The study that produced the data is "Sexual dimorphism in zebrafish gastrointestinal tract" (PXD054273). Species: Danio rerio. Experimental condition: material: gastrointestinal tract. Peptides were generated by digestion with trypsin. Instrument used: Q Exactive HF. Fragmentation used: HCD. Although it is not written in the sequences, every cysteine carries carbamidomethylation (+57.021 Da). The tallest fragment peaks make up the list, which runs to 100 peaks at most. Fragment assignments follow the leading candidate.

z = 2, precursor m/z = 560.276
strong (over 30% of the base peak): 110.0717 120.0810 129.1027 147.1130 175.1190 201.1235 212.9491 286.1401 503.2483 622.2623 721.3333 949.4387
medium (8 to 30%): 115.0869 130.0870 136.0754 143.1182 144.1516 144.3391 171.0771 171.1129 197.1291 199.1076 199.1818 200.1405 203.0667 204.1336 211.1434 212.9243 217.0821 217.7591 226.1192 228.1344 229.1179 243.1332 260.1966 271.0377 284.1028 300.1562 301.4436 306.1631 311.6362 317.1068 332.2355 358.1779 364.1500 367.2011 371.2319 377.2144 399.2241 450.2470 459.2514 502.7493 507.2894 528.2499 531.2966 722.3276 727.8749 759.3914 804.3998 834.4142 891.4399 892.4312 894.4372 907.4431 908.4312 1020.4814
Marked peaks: 175.1190: y1 | 622.2623: y5 | 311.6362: y5++ | 721.3333: y6 | 834.4142: y7 | 949.4387: y8 | 1020.4814: y9 | 171.1129: b2 | 286.1401: b3 | 399.2241: b4 | 143.1182: a2 | 371.2319: a4 | 300.1562: internal-ADL
Rank 1: VADLVSEACR
Confidence in the match: 99%
Mods: only the fixed ones | Share of listed intensity explained: 32% | Protein: Galactokinase (galk1, Q5XJU9) | Observed mass: 1118.537 Da | Order not shown by the fragments: S6-C9